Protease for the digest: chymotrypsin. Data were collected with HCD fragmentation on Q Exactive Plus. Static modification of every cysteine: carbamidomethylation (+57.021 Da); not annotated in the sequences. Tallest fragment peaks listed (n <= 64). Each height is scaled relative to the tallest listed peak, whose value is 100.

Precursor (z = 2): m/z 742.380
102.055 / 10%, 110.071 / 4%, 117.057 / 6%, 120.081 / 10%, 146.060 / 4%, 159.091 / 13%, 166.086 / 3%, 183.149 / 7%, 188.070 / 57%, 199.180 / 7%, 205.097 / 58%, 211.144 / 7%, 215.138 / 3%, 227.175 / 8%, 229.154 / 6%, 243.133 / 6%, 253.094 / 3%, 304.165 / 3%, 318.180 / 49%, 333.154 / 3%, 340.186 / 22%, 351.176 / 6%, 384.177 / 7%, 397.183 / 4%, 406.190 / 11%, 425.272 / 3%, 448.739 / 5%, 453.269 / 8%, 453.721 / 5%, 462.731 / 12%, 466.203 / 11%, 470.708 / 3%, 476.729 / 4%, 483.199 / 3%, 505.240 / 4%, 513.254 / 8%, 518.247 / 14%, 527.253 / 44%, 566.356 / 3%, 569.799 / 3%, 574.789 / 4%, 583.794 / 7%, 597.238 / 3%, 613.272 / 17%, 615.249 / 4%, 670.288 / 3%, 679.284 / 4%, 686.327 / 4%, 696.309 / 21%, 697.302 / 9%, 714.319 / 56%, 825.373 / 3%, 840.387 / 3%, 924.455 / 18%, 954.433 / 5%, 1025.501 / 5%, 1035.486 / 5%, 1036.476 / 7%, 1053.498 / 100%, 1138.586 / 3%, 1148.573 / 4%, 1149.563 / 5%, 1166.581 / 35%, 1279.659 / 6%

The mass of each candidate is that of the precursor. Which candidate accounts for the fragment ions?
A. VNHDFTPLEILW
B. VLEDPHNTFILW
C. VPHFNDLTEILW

A, sequence VNHDFTPLEILW.

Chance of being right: 99%
Marked peaks: b(9) 1053.498, y(1) 205.097, b(6) 714.319, y(2) 318.180, b(9)^2 527.253, b(10) 1166.581, int(PLE) 340.186, b(6)-H2O 696.309, b(8) 924.455, b(5) 613.272, b(9)-H2O^2 518.247, imm. W 159.091, b(8)^2 462.731, b(4) 466.203, b(7)^2 406.190, imm. E 102.055, imm. F 120.081, int(PLEI) 453.269, int(IL) 227.175, b(10)^2 583.794, int(IL-CO) 199.180, int(PL) 211.144, int(PL-CO) 183.149, b(9)-NH3 1036.476, b(11) 1279.659, b(3) 351.176, int(LE) 243.133, b(10)-NH3 1149.563, a(9) 1025.501, b(9)-H2O 1035.486, b(8)-H2O^2 453.721, b(7)-H2O^2 397.183, b(10)-H2O^2 574.789, imm. H 110.071, a(6) 686.327, b(10)-H2O 1148.573, a(10) 1138.586, int(LE-CO) 215.138, int(PLEIL) 566.356, int(HD) 253.094